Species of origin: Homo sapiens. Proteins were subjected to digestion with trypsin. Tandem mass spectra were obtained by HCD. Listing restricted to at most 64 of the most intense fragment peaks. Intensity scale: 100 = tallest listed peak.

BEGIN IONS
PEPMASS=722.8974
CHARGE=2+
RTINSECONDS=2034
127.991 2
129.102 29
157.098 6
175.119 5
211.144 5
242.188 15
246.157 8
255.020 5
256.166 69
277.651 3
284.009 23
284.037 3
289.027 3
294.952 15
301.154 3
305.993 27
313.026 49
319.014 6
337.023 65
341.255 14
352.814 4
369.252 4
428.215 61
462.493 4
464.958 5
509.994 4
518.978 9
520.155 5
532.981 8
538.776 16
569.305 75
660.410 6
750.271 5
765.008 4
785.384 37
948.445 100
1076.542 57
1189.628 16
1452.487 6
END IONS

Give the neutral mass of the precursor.
1443.780 Da, i.e. (m/z − 1.00728) × 2.

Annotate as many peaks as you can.
- 175.119: y1
- 246.157: y2
- 569.305: y5
- 785.384: y7
- 948.445: y8
- 1076.542: y9
- 538.776: y9^2
- 1189.628: y10
- 157.098: b2
- 256.166: b3
- 369.252: b4
- 660.410: b6
- 129.102: a2
- 341.255: a4
- 242.188: int. IK

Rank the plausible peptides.
GVVIKYSEPPEAR
Reliability: 0.99

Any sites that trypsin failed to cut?
No cut occurred after K5, so the count is 1.

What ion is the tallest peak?
The peak at m/z 948.445 belongs to y8, i.e. the last 8 residues (YSEPPEAR), charge 1+.

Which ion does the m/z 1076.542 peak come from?
For m/z 1076.542, the assignment is y9: the last 9 residues (KYSEPPEAR), charge 1+.

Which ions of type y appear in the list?
y1, y2, y5, y7, y8, y9 and y10.